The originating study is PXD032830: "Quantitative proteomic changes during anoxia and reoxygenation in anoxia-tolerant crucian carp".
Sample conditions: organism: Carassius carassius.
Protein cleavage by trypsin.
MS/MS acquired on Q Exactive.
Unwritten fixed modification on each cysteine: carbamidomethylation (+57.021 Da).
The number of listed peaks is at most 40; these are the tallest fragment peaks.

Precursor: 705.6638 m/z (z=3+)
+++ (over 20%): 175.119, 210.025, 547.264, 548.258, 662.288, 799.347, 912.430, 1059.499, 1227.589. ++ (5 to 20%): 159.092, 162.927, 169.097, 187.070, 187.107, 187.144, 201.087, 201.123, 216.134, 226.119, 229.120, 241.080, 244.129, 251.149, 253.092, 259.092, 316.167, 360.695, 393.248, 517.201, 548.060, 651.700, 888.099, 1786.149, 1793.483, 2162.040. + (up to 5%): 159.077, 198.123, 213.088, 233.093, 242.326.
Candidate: VSKDAEEEPAFLHDGWER
Reliability: high, 90%
Modifications: none
Formula: C93H135N25O32
Mass error: -0.4 ppm
Share of listed intensity explained: 73%
Bond coverage: 8 of 17
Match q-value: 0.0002
Measured neutral mass: 2113.970 Da
Residues the ladder does not order: V1-S2, K3-E8, P9-A10, G15-E17
What each peak is: internal DA-CO 159.077; imm W 159.092; b2-H2O 169.097; y1 175.119; internal DA 187.070; b2 187.107; internal SK-H2O 198.123; internal AE 201.087; internal SK 216.134; internal EE-H2O 241.080; internal KD 244.129; internal LH 251.149; internal HD 253.092; internal EE 259.092; internal PAF 316.167; y4 547.264; y5 662.288; y6 799.347; y7 912.430; y8 1059.499; y10 1227.589